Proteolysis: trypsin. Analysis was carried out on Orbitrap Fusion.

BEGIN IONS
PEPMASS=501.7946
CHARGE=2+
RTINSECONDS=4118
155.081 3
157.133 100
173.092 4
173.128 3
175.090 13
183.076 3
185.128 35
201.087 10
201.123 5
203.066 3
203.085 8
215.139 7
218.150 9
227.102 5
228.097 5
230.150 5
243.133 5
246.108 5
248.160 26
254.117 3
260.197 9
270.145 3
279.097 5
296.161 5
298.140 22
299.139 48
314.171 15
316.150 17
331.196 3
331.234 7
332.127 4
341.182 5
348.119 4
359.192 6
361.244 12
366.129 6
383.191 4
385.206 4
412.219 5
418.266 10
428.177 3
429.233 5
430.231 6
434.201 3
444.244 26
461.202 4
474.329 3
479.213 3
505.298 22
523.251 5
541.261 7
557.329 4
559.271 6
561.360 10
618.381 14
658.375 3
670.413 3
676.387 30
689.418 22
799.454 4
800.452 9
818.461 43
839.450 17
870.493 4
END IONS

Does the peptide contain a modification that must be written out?
No modification to report.

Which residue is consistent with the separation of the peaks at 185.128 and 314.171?
The gap is 129.043, which matches glutamate (E), residue mass 129.043.

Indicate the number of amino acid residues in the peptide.
Residues: 10.

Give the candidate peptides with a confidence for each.
AIEALSSAIK [99%]

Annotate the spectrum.
ion	m/z
a2	157.133
int(EA-CO)	173.092
int(LS-CO)	173.128
int(EA-H2O)	183.076
b2	185.128
int(EA)	201.087
int(LS)	201.123
int(IE-CO)	215.139
int(SSA-H2O)	228.097
int(IE)	243.133
int(SSA)	246.108
y2	260.197
b3-H2O	296.161
b3	314.171
y3	331.234
int(ALSS)	359.192
b4	385.206
y4	418.266
y5	505.298
y6	618.381
y7	689.418
y8-H2O	800.452
y8	818.461
Looks chimeric with: MAELLPEAK (2+, m/z 501.27): b2 203.085, y2 218.150, b3 332.127, y4 444.244, y5 557.329, y6 670.413, y7 799.454, y8 870.493